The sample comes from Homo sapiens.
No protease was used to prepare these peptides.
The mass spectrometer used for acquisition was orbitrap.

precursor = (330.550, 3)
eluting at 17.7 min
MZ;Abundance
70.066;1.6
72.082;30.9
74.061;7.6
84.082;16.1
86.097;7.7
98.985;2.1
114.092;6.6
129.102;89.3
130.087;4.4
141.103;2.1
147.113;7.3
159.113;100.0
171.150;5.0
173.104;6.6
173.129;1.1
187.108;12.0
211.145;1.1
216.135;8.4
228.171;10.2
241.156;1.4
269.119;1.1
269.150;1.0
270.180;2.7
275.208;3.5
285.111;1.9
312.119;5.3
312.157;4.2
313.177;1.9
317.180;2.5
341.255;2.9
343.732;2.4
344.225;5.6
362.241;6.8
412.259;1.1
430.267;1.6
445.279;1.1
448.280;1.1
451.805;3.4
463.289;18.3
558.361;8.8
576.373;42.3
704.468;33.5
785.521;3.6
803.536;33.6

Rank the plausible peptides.
SVVKITSKK
Probability: 0.99

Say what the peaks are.
- imm. V, 72.082
- y1 2+, 74.061
- imm. K-NH3, 84.082
- imm. L/I, 86.097
- y1-H2O, 129.102
- y1-NH3, 130.087
- y1, 147.113
- a2, 159.113
- b2, 187.108
- int(SK), 216.135
- int(VK), 228.171
- y2, 275.208
- int(TSK), 317.180
- int(VKI), 341.255
- y6-H2O 2+, 343.732
- y3, 362.241
- int(KITS), 430.267
- y4-H2O, 445.279
- y8 2+, 451.805
- y4, 463.289
- y5-H2O, 558.361
- y5, 576.373
- y6, 704.468
- y7-H2O, 785.521
- y7, 803.536

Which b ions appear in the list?
b2.

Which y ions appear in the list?
y1, y2, y3, y4, y5, y6, y7 and y8.

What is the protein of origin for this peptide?
TBC1 domain family member 23 (TBC1D23, Q9NUY8), residues 640 to 648.

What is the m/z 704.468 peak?
The signal at m/z 704.468 is annotated y6: the last 6 residues (KITSKK), charge 1+.